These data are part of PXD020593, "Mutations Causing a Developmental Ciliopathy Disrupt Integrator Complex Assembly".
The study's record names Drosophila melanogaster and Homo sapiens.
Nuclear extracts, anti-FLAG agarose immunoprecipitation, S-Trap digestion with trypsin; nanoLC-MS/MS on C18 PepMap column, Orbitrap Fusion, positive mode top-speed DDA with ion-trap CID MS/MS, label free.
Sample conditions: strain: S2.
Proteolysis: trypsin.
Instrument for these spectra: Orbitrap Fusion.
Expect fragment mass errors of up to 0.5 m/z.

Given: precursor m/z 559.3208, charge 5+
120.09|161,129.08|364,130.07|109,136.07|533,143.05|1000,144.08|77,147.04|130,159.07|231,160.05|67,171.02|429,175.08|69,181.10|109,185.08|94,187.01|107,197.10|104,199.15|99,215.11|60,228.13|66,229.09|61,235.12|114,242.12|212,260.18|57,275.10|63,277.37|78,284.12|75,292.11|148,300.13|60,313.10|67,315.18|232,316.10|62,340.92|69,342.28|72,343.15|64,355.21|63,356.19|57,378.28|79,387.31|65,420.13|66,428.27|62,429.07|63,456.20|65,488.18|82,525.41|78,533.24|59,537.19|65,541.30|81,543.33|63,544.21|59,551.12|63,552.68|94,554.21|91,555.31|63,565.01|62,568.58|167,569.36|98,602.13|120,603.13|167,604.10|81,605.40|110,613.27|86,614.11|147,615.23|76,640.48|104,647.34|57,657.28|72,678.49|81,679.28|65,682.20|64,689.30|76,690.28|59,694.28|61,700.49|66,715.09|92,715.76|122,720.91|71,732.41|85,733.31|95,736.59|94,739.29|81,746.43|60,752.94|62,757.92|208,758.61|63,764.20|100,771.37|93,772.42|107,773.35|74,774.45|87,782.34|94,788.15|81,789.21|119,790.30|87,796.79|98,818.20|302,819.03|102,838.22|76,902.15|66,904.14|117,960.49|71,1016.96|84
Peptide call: GLAVYQQLLDKVSLKGQLFM[Oxidation]TKPAK
Posterior probability: 99%
Other possibilities: none
Mods: oxidation on M20
Elemental formula: C128H214N32O35S
Precursor error: +0.2 ppm
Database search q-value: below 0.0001
Taxon: Drosophila melanogaster
Measured neutral mass: 2791.568 Da
Order taken from the database: G1-L2, Y5-Q7, D10-K11, S13-K22, P23-A24
Interpreted peaks:
143.05: a2
136.07: immonium Y
171.02: b2
129.08: y1-H2O
818.20: y21+++
315.18: y3
242.12: b3
603.13: y16+++
120.09: immonium F
147.04: y1
904.14: y16++
733.31: y13++
782.34: y14++
1016.96: y18++
678.49: y18+++
960.49: y17++